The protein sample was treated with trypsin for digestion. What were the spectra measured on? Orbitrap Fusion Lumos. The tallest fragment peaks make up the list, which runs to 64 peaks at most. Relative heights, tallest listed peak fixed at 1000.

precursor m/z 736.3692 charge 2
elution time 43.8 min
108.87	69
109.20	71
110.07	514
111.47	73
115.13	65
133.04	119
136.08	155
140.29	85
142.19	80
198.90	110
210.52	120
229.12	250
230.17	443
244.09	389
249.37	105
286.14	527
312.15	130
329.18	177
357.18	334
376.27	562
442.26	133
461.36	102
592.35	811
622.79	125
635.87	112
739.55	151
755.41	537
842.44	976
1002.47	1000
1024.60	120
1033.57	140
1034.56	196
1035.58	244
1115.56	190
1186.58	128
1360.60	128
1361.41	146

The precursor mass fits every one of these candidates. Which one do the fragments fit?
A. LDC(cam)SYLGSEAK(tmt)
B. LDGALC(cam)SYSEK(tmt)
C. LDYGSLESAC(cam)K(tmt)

Answer: B

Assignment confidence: secure
Marked peaks: 133.04: immonium C(cam); 136.08: immonium Y; 229.12: b2; 230.17: whole tag; 244.09: DGA internal; 286.14: b3; 329.18: a4; 357.18: b4; 376.27: y1; 592.35: y3; 755.41: y4; 842.44: y5; 1002.47: y6; 1115.56: y7